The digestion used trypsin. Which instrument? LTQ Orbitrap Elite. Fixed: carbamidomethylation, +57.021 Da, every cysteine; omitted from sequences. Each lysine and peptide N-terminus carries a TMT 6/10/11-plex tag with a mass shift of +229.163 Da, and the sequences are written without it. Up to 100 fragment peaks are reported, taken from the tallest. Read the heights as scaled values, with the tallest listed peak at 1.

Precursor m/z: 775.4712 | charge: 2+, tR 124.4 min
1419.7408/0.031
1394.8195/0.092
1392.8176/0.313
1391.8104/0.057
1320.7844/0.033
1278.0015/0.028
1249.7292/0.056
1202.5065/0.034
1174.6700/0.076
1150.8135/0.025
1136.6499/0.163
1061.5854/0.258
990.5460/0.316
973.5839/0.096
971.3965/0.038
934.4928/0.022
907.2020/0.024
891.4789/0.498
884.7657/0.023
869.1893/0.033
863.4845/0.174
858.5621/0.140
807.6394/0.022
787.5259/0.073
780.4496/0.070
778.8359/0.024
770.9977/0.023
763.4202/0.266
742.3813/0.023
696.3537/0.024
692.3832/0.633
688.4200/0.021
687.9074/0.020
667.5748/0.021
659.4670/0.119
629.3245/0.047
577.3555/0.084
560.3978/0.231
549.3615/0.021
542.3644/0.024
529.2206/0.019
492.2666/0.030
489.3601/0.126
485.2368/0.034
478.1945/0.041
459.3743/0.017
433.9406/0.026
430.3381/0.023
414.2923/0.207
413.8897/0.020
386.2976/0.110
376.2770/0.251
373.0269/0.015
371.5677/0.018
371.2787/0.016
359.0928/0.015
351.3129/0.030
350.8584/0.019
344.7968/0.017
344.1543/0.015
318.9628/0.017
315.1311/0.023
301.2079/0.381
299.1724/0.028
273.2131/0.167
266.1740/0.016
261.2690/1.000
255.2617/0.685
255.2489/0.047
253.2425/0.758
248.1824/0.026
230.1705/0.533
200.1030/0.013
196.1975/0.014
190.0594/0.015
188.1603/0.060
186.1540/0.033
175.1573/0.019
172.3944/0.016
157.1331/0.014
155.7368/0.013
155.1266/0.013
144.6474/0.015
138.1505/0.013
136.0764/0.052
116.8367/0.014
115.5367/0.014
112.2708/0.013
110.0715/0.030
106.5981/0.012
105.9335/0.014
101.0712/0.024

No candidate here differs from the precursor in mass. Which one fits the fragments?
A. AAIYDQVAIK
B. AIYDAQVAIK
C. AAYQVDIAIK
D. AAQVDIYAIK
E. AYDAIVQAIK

B = AIYDAQVAIK. For the b and y ions, the match counts are 12 for A, 18 for B, 8 for C, 8 for D and 10 for E.

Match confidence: 99%
What each peak is: 101.0712 is imm(Q), 136.0764 is imm(Y), 200.1030 is internal AQ, 230.1705 is intact tag, 273.2131 is a1, 299.1724 is internal AQV, 301.2079 is b1, 315.1311 is internal DAQ, 376.2770 is y1, 386.2976 is a2, 414.2923 is b2, 478.1945 is internal YDAQ, 489.3601 is y2, 549.3615 is a3, 560.3978 is y3, 577.3555 is b3, 659.4670 is y4, 692.3832 is b4, 763.4202 is b5, 787.5259 is y5, 858.5621 is y6, 863.4845 is a6, 891.4789 is b6, 973.5839 is y7, 990.5460 is b7, 1061.5854 is b8, 1136.6499 is y8, 1174.6700 is b9, 1249.7292 is y9